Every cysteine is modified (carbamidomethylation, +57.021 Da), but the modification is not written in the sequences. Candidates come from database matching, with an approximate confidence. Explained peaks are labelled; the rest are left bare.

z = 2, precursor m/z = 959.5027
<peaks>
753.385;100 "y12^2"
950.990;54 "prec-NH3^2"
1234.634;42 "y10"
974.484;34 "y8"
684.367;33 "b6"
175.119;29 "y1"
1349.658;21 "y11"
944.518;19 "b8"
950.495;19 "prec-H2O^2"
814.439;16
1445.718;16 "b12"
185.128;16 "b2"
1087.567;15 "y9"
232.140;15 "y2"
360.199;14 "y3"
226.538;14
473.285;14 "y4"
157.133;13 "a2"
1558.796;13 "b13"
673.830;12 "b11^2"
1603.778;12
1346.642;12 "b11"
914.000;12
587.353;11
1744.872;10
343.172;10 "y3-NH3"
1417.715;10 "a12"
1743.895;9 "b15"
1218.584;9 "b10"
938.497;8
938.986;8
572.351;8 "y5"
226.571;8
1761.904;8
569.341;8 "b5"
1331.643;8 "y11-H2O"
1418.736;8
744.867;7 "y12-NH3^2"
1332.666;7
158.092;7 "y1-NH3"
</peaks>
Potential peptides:
* ALIDRDFICNQVLQGR (confident, 99%)
Formula: C82H136N26O25S | Source protein: ABC-type dipeptide transport system, periplasmic component (Ferpe_1462, H9UDD8) | Protein positions: 344-359 | Taxon: Fervidobacterium pennivorans | Residues whose order the peaks leave open: A1-L2, I3-D4, C9-N10

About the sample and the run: In terms of species, the sample is from Fervidobacterium pennivorans DSM 9078. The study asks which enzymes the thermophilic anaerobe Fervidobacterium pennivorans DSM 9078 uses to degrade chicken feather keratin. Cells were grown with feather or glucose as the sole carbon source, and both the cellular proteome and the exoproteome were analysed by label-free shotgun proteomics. Sample details: strain: DSM 9078; genome: CP003260. Digested with trypsin. Acquisition instrument: Orbitrap Exploris 480.